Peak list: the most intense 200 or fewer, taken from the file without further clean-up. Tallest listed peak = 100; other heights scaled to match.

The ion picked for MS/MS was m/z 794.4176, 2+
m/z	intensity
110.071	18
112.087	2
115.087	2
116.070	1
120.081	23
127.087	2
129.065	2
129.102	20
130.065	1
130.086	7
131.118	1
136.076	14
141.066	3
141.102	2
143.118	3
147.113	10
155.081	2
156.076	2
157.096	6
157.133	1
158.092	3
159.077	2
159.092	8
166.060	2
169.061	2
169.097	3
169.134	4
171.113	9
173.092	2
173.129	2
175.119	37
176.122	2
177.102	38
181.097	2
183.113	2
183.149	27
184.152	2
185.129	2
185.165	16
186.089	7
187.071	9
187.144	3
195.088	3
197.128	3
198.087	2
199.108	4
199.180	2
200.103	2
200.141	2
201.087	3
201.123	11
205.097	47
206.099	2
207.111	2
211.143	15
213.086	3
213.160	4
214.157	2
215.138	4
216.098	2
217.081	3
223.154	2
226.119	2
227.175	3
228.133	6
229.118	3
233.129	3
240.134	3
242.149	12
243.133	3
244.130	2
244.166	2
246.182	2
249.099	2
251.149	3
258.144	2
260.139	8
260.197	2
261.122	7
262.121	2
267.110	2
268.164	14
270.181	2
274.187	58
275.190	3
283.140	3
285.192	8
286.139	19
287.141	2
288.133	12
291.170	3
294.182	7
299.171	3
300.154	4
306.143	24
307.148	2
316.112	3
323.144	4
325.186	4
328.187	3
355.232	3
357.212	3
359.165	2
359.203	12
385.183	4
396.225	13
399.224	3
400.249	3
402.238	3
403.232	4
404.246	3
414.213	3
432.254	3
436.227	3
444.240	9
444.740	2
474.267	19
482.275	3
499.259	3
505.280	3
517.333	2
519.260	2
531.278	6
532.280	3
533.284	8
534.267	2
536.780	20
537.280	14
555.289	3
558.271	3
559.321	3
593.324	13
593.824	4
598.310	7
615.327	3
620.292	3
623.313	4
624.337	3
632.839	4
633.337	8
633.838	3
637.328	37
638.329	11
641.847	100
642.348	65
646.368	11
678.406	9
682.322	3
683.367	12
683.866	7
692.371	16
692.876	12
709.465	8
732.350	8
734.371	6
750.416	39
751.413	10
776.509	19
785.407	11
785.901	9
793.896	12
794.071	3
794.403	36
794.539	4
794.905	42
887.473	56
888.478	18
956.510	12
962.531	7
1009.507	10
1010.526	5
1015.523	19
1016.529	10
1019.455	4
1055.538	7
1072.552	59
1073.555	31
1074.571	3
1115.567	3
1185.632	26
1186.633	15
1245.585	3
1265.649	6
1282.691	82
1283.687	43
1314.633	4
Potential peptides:
#1 GFTPLGQHLYAEVR (0.99)
PTMs: none
Molecular formula: C73H110N20O20
Calculated mass: 1586.8205 Da
Mass error: +0.1 ppm
Explained intensity: 69%
Cleavages seen: 12 of 13
Precursor neutral mass: 1586.821 Da
Order not fixed by the main ion series: G1-F2
Assignments: imm(H) = 110.071; imm(R-17) = 112.087; imm(F) = 120.081; imm(Y) = 136.076; LG-28 internal = 143.118; y1-17 = 158.092; LG internal = 171.113; AE-28 internal = 173.092; y1 = 175.119; y1 13C = 176.122; a2 = 177.102; TP-18 internal = 181.097; PL-28 internal = 183.149; PL-28 internal 13C = 184.152; GQ internal = 186.089; TP internal = 199.108; AE internal = 201.087; EV-28 internal = 201.123; b2 = 205.097; b2 13C = 206.099; PL internal = 211.143; HL-28 internal = 223.154; EV internal = 229.118; HL internal = 251.149; PLG internal = 268.164; y2 = 274.187; y2 13C = 275.190; b3-18 = 288.133; LGQ internal = 299.171; AEV internal = 300.154; b3 = 306.143; b3 13C = 307.148; GQH internal = 323.144; b4-18 = 385.183; PLGQ internal = 396.225; y3 = 403.232; HLY internal = 414.213; LGQH internal = 436.227; y7^2+ = 444.240; y7^2+ 13C = 444.740; y4 = 474.267; y8-18^2+ = 499.259; PLGQH internal = 533.284; y9^2+ = 536.780; y9^2+ 13C = 537.280; b6-18 = 555.289; y10^2+ = 593.324; y10^2+ 13C = 593.824; y11-18^2+ = 632.839; y11-17^2+ = 633.337; y11-17^2+ 13C = 633.838; y5 = 637.328; y5 13C = 638.329; y11^2+ = 641.847; y11^2+ 13C = 642.348; PLGQHL internal = 646.368; y12-18^2+ = 683.367; y12-18^2+ 13C = 683.866; y12^2+ = 692.371; y12^2+ 13C = 692.876; y6 = 750.416; y6 13C = 751.413; parent-18^2+ = 785.407; y7 = 887.473; y7 13C = 888.478; y8 = 1015.523; y8 13C = 1016.529; y9 = 1072.552; y9 13C = 1073.555; y10 = 1185.632; y10 13C = 1186.633; y11-17 = 1265.649; y11 = 1282.691; y11 13C = 1283.687; b12 = 1314.633

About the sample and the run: Digestion enzyme: trypsin. Measured on Q Exactive.